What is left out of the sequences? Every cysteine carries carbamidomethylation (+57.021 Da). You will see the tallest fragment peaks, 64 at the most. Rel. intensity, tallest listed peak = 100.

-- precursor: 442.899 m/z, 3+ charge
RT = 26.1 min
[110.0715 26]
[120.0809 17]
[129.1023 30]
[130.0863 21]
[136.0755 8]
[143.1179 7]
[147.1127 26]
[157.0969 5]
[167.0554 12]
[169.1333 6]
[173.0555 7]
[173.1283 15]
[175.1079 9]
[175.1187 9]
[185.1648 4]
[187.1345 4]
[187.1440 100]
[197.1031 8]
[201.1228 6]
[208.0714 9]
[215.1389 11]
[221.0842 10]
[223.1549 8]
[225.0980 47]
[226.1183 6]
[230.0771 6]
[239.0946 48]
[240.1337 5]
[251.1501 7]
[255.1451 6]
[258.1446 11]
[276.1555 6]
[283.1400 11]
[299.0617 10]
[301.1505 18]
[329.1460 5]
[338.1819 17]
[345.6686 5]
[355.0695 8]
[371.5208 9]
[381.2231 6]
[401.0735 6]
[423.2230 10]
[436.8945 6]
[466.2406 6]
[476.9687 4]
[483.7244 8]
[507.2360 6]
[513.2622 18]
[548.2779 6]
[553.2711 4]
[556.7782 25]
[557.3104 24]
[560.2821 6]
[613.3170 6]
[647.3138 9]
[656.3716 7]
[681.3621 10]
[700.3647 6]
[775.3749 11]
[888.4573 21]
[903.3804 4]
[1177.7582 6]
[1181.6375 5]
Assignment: TLSHIQSHFEK, 99%
Chemical formula: C59H91N17O18; Cleavages seen: 10 of 10; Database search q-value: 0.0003; Source protein: Extracellular matrix glycoprotein Laminin subunits alpha and gamma (A0A0F7SV74); Position in protein: 969-979; Neutral mass: 1325.675 Da
Labelled peaks: {"Imm-H": 110.0715, "Imm-F": 120.0809, "y1-H2O": 129.1023, "y1-NH3": 130.0863, "y1": 147.1127, "int(LS-CO)": 173.1283, "a2": 187.1440, "int(SH-CO)": 197.1031, "int(LS)": 201.1228, "b2": 215.1389, "int(HI-CO)": 223.1549, "int(SH)": 225.0980, "int(HI)": 251.1501, "y2-H2O": 258.1446, "y2": 276.1555, "int(LSH)": 338.1819, "y9^3": 371.5208, "y3": 423.2230, "parent-H2O^3": 436.8945, "int(SHIQ)": 466.2406, "y8^2": 513.2622, "y9^2": 556.7782, "y4": 560.2821, "y10^2": 613.3170, "y5": 647.3138, "y6": 775.3749, "y7": 888.4573}

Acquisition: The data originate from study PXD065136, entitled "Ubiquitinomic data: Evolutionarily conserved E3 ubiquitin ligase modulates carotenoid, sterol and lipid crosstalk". Organism(s): Phaffia rhodozyma. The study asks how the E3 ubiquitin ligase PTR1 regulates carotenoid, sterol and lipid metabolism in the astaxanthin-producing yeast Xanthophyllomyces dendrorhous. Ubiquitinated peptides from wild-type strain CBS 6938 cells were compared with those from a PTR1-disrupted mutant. Sample conditions: strain: CBS 6938; material: cells; time: 12 h culture; extract: K-ε-GG ubiquitin remnant peptide enrichment. Proteins were cut into peptides with trypsin. The peptide ions were fragmented by HCD; the mass spectrometer was Q Exactive HF-X.